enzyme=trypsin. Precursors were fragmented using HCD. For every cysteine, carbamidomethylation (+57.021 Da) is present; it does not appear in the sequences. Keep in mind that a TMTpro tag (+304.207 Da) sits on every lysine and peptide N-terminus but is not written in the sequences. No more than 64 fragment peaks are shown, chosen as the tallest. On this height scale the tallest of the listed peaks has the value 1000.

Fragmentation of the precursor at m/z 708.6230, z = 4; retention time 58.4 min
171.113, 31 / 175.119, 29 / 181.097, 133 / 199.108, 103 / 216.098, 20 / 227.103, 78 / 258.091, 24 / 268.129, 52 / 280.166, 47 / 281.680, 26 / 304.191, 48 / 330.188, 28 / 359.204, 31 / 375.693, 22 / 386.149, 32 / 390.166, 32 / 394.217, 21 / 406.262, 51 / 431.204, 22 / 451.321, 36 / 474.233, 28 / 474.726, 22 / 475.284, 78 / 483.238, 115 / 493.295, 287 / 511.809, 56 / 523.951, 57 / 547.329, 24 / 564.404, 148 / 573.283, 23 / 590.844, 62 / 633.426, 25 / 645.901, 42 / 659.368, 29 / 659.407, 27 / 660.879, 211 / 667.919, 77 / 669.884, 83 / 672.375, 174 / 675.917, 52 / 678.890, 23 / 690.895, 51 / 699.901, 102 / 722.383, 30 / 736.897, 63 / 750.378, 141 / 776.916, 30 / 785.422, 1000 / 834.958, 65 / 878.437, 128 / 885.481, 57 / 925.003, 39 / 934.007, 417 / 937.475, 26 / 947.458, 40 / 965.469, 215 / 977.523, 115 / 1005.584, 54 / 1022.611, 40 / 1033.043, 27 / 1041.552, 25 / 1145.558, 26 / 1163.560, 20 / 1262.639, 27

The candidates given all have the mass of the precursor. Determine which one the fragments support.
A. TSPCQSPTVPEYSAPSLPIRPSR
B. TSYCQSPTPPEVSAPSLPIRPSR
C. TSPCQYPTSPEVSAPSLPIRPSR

(A)
The matched b and y ions number 22 for A, 8 for B and 12 for C.

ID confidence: 99%
Fragment ions: int. PT-CO 171.11 | y1 175.12 | int. PT-H2O 181.10 | int. PT 199.11 | int. QS 216.10 | int. PE 227.10 | int. PC 258.09 | y3 359.20 | int. PCQ 386.15 | int. PEY 390.17 | b1 406.26 | b2-H2O 475.28 | b2 493.30 | y9++ 511.81 | y14+++ 523.95 | y10++ 547.33 | y11++ 590.84 | y12++ 672.38 | a4 722.38 | y13++ 736.90 | b4 750.38 | y14-NH3++ 776.92 | y14++ 785.42 | y15++ 834.96 | b5 878.44 | y16++ 885.48 | y17-H2O++ 925.00 | y17++ 934.01 | a6 937.48 | b6-H2O 947.46 | b6 965.47 | y18++ 977.52 | y9-NH3 1005.58 | y9 1022.61 | y19-NH3++ 1033.04 | y19++ 1041.55 | b8-H2O 1145.56 | b8 1163.56 | b9 1262.64